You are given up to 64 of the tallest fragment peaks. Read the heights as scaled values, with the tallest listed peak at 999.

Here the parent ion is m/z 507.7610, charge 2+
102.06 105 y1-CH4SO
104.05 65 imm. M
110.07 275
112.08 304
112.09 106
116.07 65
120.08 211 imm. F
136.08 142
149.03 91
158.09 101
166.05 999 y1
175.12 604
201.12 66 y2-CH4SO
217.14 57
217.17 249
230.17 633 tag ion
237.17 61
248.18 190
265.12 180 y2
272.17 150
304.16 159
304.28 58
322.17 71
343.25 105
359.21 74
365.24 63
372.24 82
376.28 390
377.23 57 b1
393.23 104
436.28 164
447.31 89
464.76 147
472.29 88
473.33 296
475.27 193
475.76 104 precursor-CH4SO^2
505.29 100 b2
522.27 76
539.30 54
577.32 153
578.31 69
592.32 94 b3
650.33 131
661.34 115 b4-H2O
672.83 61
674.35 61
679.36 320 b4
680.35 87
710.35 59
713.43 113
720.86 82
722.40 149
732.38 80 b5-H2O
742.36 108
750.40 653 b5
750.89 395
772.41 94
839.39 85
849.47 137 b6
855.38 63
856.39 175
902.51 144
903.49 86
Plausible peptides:
  [+229.1629]-FQSSAVM[+15.9949], probability 99%
Mods: a TMT 6/10/11-plex tag on the N-terminus and oxidation on M7
Explained intensity: 37%
Cleavages seen: 6 of 6
Precursor neutral mass: 1013.507 Da

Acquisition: Sample: Rattus norvegicus. Recorded for this sample: material: adenohypophysis; multiplexed conditions: negative control and GnRH (gonadorelin) treated. enzyme=trypsin. Fragmentation by HCD; spectra measured on Q Exactive HF.